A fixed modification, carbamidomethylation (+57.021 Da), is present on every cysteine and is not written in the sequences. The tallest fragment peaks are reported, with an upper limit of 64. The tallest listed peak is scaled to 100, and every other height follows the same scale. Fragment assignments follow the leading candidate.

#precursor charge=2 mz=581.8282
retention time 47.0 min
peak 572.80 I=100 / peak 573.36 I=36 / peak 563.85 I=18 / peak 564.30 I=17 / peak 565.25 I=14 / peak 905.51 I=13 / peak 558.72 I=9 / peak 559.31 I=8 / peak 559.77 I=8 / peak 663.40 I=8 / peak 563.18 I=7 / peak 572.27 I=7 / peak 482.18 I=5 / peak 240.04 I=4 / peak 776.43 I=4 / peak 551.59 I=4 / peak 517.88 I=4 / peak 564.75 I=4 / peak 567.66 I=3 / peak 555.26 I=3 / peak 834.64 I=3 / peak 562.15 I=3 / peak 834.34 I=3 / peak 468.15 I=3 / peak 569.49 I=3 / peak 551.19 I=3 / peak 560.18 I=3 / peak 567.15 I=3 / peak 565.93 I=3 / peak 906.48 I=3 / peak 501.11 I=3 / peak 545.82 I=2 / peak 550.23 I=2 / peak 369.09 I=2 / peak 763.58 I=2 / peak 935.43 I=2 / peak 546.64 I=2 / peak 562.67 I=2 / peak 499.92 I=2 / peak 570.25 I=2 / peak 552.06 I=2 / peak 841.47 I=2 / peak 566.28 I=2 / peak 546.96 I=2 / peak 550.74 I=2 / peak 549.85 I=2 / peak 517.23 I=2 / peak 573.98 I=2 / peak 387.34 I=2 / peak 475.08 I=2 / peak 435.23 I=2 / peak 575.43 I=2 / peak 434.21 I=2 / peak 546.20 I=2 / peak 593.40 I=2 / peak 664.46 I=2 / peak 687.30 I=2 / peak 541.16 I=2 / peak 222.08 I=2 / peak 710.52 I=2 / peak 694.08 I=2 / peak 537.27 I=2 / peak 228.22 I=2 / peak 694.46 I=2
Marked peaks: 435.23 [y3 +LFR]; 564.30 [y4 +E]; 663.40 [y5 +V]; 776.43 [y6 +I]; 905.51 [y7 +E]; 841.47 [b7]; 240.04 [b2-H2O]; 369.09 [b3-H2O]; 482.18 [b4-H2O]; 572.80 [precursor-H2O^2]; 664.46 [y5 isotope]; 906.48 [y7 isotope]
Sequences that fit:
#1 EKEIVELFR (99%)
PTMs: none
Precursor error: +2.1 ppm
Intensity explained: 43%
Cleavages seen: 6 of 8
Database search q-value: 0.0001
Order not fixed by the main ion series: E1-K2, F8-R9

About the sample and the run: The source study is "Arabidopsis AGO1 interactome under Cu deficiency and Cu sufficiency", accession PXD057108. The biological source of the sample is Arabidopsis thaliana. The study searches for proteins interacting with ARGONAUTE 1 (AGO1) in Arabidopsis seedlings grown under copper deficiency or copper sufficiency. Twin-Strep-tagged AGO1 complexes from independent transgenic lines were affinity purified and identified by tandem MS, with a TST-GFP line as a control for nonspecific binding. The peptides result from digestion with trypsin. Fragment spectra were generated by CID and measured on Orbitrap Fusion. Fragments were measured at unit resolution, so match them within 0.5 m/z.